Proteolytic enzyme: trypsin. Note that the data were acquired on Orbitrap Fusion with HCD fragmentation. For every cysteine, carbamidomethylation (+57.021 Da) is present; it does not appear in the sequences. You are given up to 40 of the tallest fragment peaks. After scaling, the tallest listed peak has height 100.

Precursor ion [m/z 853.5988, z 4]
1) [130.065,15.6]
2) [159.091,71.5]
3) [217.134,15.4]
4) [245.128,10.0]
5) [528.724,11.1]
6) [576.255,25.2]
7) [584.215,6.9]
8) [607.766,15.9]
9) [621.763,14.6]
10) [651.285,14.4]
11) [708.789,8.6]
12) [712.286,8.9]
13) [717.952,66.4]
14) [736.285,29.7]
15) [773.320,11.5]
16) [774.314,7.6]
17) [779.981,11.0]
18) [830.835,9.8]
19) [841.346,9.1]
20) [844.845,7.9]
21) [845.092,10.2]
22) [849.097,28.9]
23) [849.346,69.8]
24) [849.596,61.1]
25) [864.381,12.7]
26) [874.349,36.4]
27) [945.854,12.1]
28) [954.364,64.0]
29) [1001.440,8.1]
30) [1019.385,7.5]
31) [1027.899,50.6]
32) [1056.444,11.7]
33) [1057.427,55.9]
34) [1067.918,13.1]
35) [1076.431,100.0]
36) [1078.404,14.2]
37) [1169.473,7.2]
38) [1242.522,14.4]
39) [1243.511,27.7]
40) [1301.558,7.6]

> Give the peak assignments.
y5: 576.255
y6: 736.285
y7: 864.381
y8: 1001.440
y10: 1301.558
y10++: 651.285
y12++: 773.320
y13++: 830.835
y14++: 874.349
y15++: 954.364
y16++: 1027.899
y17++: 1076.431
y17+++: 717.952
y18++: 1169.473
y18+++: 779.981
y15-NH3++: 945.854
y16-NH3++: 1019.385
y17-NH3++: 1067.918
b5-NH3: 584.215
b7-NH3: 841.346
b9-H2O: 1056.444
b9-NH3: 1057.427
b9-H2O++: 528.724
b10-H2O: 1242.522
b10-NH3: 1243.511
b10-H2O++: 621.763
precursor-H2O++++: 849.097
precursor-NH3++++: 849.346
PF-CO internal: 217.134
PF internal: 245.128
immonium W: 159.091
precursor-NH3++++ iso1: 849.596

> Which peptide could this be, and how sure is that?
QPSQCKETDWPFCSDEDWNHKCPSGCR (99%)

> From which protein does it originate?
Fibrinogen alpha chain (Fga, P06399), residues 44 to 70.

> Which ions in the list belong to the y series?
y5, y6, y7, y8, y10, y12, y13, y14, y15, y16, y17 and y18.

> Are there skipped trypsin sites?
2 missed: after K6 and K21.